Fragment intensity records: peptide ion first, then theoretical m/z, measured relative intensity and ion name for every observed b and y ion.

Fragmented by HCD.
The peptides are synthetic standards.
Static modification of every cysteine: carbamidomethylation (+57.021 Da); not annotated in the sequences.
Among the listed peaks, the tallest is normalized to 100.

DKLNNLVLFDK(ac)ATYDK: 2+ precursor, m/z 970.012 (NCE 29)
147.113:18.99 "y1"
244.129:36.01 "b2"
262.140:24.00 "y2"
357.213:28.00 "b3"
425.203:25.00 "y3"
471.256:15.00 "b4"
526.251:37.01 "y4"
585.299:13.00 "b5"
597.288:28.00 "y5"
698.383:24.00 "b6"
767.393:37.01 "y6"
797.452:34.01 "b7"
882.420:35.01 "y7"
910.536:14.00 "b8"
912.499:8.00 "y15^2+"
1029.489:60.01 "y8"
1057.604:9.00 "b9"
1142.573:100.00 "y9"
1172.631:10.00 "b10"
1241.641:81.01 "y10"
1342.737:2.00 "b11"
1354.725:20.00 "y11"
1413.774:2.00 "b12"
1468.768:17.00 "y12"
1514.821:2.00 "b13"
1582.811:20.00 "y13"
1695.895:3.00 "y14"

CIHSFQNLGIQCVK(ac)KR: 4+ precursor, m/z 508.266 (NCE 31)
175.119:20.00 "y1"
411.181:5.00 "b3"
430.742:35.01 "y6^2+"
473.319:11.00 "y3"
487.284:15.00 "y7^2+"
498.213:6.00 "b4"
515.795:100.00 "y8^2+"
572.337:11.00 "y9^2+"
629.358:13.00 "y10^2+"
645.281:11.00 "b5"
732.419:27.00 "y5"
773.340:14.00 "b6"
860.477:17.00 "y6"
887.383:23.00 "b7"
1030.583:4.00 "y8"

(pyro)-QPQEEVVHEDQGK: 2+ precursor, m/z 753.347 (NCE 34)
147.113:11.00 "y1"
204.134:29.00 "y2"
209.092:22.00 "b2"
332.193:24.00 "y3"
337.151:100.00 "b3"
357.164:3.00 "y6^2+"
406.698:2.00 "y7^2+"
447.220:27.00 "y4"
456.233:2.00 "y8^2+"
466.193:36.01 "b4"
520.754:3.00 "y9^2+"
576.262:38.99 "y5"
595.236:45.00 "b5"
649.305:2.00 "y11^2+"
694.304:16.00 "b6"
713.321:77.98 "y6"
793.373:3.00 "b7"
812.390:49.00 "y7"
911.458:25.00 "y8"
930.432:8.00 "b8"
1040.501:15.00 "y9"
1059.474:4.00 "b9"
1169.543:8.00 "y10"
1174.501:11.00 "b10"
1297.602:2.00 "y11"
1302.560:4.00 "b11"
1359.581:3.00 "b12"

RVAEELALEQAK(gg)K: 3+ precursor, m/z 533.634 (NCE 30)
147.113:6.00 "y1"
293.153:4.00 "b5^2+"
294.677:2.00 "y4^2+"
327.214:1.00 "b3"
349.695:9.00 "b6^2+"
359.198:3.00 "y5^2+"
385.214:15.00 "b7^2+"
389.251:13.00 "y2"
415.740:11.00 "y6^2+"
441.756:4.00 "b8^2+"
451.259:5.00 "y7^2+"
456.257:6.00 "b4"
460.288:20.00 "y3"
506.277:2.00 "b9^2+"
572.322:3.00 "y9^2+"
585.299:62.01 "b5"
588.346:29.00 "y4"
605.825:1.00 "b11^2+"
698.383:54.00 "b6"
717.389:50.00 "y5"
769.420:100.00 "b7"
830.473:31.01 "y6"
882.504:23.00 "b8"
901.510:13.00 "y7"
1011.547:7.00 "b9"
1139.605:2.00 "b10"

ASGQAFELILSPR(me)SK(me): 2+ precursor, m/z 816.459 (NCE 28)
159.076:6.00 "b2"
344.156:20.00 "b4"
415.194:20.00 "b5"
515.330:41.99 "y4"
562.262:12.00 "b6"
602.362:79.00 "y5"
609.366:14.00 "y10^2+"
644.885:16.00 "y11^2+"
691.305:14.00 "b7"
708.914:4.00 "y12^2+"
715.446:100.00 "y6"
737.425:36.01 "y13^2+"
780.941:13.00 "y14^2+"
804.389:24.00 "b8"
828.530:70.02 "y7"
917.473:14.00 "b9"
941.614:71.00 "y8"
1070.657:72.02 "y9"
1117.589:5.00 "b11"
1217.725:75.00 "y10"
1288.762:35.01 "y11"

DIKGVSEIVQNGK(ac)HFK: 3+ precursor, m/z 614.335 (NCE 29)
147.113:46.00 "y1"
229.118:10.00 "b2"
294.181:28.00 "y2"
365.193:7.00 "b7^2+"
386.709:8.00 "y6^2+"
414.235:6.00 "b4"
431.240:37.01 "y3"
450.738:8.00 "y7^2+"
471.269:8.00 "b9^2+"
500.272:27.00 "y8^2+"
513.303:18.99 "b5"
601.346:10.00 "y4"
658.367:48.00 "y5"
664.852:37.01 "y11^2+"
729.378:100.00 "b7"
742.896:79.00 "y13^2+"
772.410:83.98 "y6"
774.412:21.00 "b14^2+"
806.944:70.02 "y14^2+"
842.462:74.02 "b8"
900.469:75.00 "y7"
941.530:8.00 "b9"
999.537:39.99 "y8"

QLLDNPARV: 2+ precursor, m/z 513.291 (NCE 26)
118.086:2.00 "y1"
221.642:2.00 "y4^2+"
242.150:29.00 "b2"
274.187:10.00 "y2"
278.664:2.00 "y5^2+"
336.177:2.00 "y6^2+"
345.224:6.00 "y3"
355.234:12.00 "b3"
392.719:9.00 "y7^2+"
442.277:91.99 "y4"
449.261:3.00 "y8^2+"
454.751:18.01 "b8^2+"
470.261:3.00 "b4"
556.320:60.99 "y5"
584.304:1.00 "b5"
671.347:81.98 "y6"
784.431:100.00 "y7"
897.515:8.00 "y8"

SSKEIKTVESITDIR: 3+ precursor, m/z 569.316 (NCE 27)
175.071:5.00 "b2"
175.119:4.00 "y1"
288.203:100.00 "y2"
303.166:3.00 "b3"
309.184:1.00 "y5^2+"
387.721:4.00 "b7^2+"
403.230:5.00 "y3"
432.209:7.00 "b4"
437.256:5.00 "b8^2+"
501.777:5.00 "b9^2+"
504.278:20.00 "y4"
545.293:16.00 "b5"
581.327:3.00 "y10^2+"
601.835:3.00 "b11^2+"
617.362:6.00 "y5"
637.869:3.00 "y11^2+"
673.388:3.00 "b6"
702.391:5.00 "y12^2+"
704.394:14.00 "y6"
709.872:18.01 "b13^2+"
766.438:5.00 "y13^2+"
774.436:1.00 "b7"
833.436:10.00 "y7"
873.504:1.00 "b8"
932.505:2.00 "y8"
1002.547:1.00 "b9"
1033.552:2.00 "y9"
1089.579:1.00 "b10"